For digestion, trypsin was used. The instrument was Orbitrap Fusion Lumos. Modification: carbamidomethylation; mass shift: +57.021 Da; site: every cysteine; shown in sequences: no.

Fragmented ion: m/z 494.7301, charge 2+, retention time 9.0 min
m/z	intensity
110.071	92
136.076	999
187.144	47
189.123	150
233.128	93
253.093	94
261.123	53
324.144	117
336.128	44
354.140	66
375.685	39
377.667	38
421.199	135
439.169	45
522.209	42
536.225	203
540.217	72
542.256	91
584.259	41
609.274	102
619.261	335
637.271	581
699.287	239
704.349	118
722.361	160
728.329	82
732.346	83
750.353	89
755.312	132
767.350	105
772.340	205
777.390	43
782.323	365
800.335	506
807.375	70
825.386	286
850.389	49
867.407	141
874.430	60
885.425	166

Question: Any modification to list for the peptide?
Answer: No, none.

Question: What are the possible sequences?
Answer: {"YPWHDTLG": 0.99}

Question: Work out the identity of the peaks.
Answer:
  189.123 y2
  542.256 y5
  728.329 y6
  825.386 y7
  261.123 b2
  584.259 b4
  699.287 b5
  800.335 b6
  807.375 y7-H2O
  782.323 b6-H2O
  233.128 a2
  772.340 a6
  253.093 int. HD
  324.144 int. WH
  336.128 int. HDT-H2O
  354.140 int. HDT
  421.199 int. PWH
  439.169 int. WHD
  536.225 int. PWHD
  540.217 int. WHDT
  637.271 int. PWHDT
  750.353 int. PWHDTL
  110.071 Imm-H
  136.076 Imm-Y